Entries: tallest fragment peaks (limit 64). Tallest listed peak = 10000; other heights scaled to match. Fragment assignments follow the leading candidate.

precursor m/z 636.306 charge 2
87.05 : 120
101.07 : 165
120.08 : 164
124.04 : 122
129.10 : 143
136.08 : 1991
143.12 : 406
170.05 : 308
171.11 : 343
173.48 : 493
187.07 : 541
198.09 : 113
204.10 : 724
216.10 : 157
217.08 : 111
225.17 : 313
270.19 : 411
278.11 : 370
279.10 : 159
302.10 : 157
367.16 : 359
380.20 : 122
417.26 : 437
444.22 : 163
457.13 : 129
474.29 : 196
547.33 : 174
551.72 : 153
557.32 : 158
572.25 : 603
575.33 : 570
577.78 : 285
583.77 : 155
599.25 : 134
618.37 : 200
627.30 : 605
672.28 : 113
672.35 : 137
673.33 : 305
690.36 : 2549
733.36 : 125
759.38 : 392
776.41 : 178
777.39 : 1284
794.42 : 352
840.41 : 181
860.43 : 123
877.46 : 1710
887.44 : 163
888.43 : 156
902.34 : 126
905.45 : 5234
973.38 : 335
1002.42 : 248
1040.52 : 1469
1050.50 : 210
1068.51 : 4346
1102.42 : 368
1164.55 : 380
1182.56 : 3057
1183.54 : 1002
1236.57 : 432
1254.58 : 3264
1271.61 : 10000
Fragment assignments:
parent: 1271.61
b8: 905.45
b9: 1068.51
b10: 1182.56
b6: 690.36
imm Y: 136.08
a8: 877.46
a9: 1040.52
b7: 777.39
y2: 204.10
parent-18^2: 627.30
b5: 575.33
y2-17: 187.07
b3: 417.26
b2: 270.19
b7-18: 759.38
b10-18: 1164.55
internal YN: 278.11
y3: 367.16
b6-17: 673.33
y9: 1002.42
b9-18: 1050.50
b4: 474.29
a5: 547.33
imm Q: 101.07
imm F: 120.08
b8-18: 887.44
b8-18^2: 444.22
b5-18: 557.32
internal SQ: 216.10
b8-17: 888.43
b6-18: 672.35
b7-18^2: 380.20
imm N: 87.05
internal SQ-18: 198.09
internal TD: 217.08
Assignment: RIFGTDSQYNA (confidence 0.99)
Molecular formula: C55H82N16O19
Theoretical neutral mass: 1270.5942 Da
Bond coverage: 9 of 10
Protein: Methylsterol monooxygenase 1 (MSMO1, Q15800)
Location: 270-280
Measured neutral mass: 1270.597 Da
Residues whose order the peaks leave open: R1-I2

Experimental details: Sample source (organism): Homo sapiens. Sample conditions: run type: fraction series; strain: SK-N-MC expressing HLA-A*02:01; material: cells; health: Ewing sarcoma; treatment: untreated; extract: HLA class I peptides (bb7.2 immunoprecipitation); fraction: 5. Sample preparation did not include digestion with a protease. Spectra were acquired on Orbitrap Fusion.